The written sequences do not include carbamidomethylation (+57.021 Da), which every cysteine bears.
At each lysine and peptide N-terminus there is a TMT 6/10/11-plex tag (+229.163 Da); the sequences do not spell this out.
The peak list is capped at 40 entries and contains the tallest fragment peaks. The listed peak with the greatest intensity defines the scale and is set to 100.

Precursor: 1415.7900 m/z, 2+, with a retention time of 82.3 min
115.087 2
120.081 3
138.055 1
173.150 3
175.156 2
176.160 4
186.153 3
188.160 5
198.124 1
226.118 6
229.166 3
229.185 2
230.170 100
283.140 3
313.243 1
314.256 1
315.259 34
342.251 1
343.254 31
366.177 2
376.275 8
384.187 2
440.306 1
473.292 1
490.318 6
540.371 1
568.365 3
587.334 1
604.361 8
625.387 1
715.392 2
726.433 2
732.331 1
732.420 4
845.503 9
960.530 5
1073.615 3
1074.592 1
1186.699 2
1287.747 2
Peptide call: IPQGTFSNLENLTLLDLQNNK (0.99)
PTMs: only the fixed ones
Chemical formula: C120[13C]8H210N30[15N]2O39
Precursor error: +0.4 ppm
Share of listed intensity explained: 87%
Bonds covered: 14 of 20
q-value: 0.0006
Protein: Keratocan (KERA, O60938)
Residues: 157-177
Organism: Homo sapiens
Ion assignments: 120.081 -> F immonium | 198.124 -> int PQ-CO | 226.118 -> int PQ | 230.170 -> tag ion | 283.140 -> int PQG | 315.259 -> a1 | 343.254 -> b1 | 376.275 -> y1 | 384.187 -> int PQGT | 440.306 -> b2 | 473.292 -> y2-NH3 | 490.318 -> y2 | 540.371 -> a3 | 568.365 -> b3 | 587.334 -> y3-NH3 | 604.361 -> y3 | 625.387 -> b4 | 715.392 -> y4-NH3 | 726.433 -> b5 | 732.420 -> y4 | 845.503 -> y5 | 960.530 -> b7 | 1073.615 -> y7 | 1186.699 -> y8 | 1287.747 -> y9

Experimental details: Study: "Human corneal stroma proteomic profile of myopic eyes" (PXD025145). Sample organism: Homo sapiens. The sample: run type: fraction series; material: corneal stroma tissue (surgical lenticule); clinical group: myopia; tmt channels: low myopia (3 pools) and high myopia (3 pools); fraction: fraction 14. Proteolytic enzyme: trypsin. The measurements used Q Exactive as the mass spectrometer and HCD for fragmentation.